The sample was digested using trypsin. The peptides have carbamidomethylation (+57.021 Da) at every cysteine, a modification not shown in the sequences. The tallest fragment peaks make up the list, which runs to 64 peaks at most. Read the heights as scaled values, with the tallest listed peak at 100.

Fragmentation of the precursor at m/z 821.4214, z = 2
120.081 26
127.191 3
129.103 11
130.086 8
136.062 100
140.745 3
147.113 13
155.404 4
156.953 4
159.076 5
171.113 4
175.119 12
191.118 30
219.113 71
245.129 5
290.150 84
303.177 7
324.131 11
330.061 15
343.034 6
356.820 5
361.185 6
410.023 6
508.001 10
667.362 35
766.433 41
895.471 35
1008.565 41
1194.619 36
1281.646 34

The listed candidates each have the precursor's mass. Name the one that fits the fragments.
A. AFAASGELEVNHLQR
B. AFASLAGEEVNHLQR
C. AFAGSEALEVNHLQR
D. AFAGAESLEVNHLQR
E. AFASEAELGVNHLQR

Answer: A (AFAASGELEVNHLQR). Tally of matched b and y ions: 11 for A, 7 for B, 8 for C, 8 for D and 6 for E.

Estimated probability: 0.99
Fragment annotation:
175.119 → y1
303.177 → y2
667.362 → y5
766.433 → y6
895.471 → y7
1008.565 → y8
1194.619 → y10
1281.646 → y11
219.113 → b2
290.150 → b3
361.185 → b4
191.118 → a2
159.076 → int(AS)
120.081 → immonium F